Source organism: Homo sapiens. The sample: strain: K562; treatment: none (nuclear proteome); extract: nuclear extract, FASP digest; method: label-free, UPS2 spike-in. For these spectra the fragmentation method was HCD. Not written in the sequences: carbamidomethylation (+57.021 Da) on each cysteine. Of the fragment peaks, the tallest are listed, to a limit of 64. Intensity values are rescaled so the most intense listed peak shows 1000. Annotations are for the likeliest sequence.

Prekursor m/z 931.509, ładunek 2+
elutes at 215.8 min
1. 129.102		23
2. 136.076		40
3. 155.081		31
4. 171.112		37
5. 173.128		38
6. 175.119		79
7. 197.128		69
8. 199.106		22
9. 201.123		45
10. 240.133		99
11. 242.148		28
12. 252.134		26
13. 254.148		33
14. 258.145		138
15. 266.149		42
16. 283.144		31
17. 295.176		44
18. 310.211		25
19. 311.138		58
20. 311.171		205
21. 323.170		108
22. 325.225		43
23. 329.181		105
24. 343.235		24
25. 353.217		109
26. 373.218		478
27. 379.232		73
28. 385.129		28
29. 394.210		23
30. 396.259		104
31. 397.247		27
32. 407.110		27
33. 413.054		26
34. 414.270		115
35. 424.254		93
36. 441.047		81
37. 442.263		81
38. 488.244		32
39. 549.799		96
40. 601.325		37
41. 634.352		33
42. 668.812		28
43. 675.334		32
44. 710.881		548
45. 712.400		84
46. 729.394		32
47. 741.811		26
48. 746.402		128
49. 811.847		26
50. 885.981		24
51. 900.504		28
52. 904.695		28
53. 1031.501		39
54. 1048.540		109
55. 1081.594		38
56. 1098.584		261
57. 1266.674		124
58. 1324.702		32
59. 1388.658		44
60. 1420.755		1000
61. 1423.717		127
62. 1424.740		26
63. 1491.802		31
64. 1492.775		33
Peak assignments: 175.119 is y1 | 373.218 is y3 | 488.244 is y4 | 601.325 is y5 | 900.504 is y7 | 1098.584 is y9 | 549.799 is y9++ | 1266.674 is y11 | 1420.755 is y13 | 710.881 is y13++ | 1491.802 is y14 | 746.402 is y14++ | 171.112 is b2 | 258.145 is b3 | 442.263 is b5 | 240.133 is b3-H2O | 353.217 is b4-H2O | 424.254 is b5-H2O | 414.270 is a5 | 155.081 is int. PG | 173.128 is int. LS-CO | 199.106 is int. PT | 201.123 is int. LS | 252.134 is int. PGP | 266.149 is int. PAP | 323.170 is int. APGP
Best match: GLSLAPGPAPTWLLDPTR
Chance of being right: 99%
Modifications: none
Calculated mass: 1861.0098 Da
Backbone bonds with an ion: 11 of 17
Protein's organism: Homo sapiens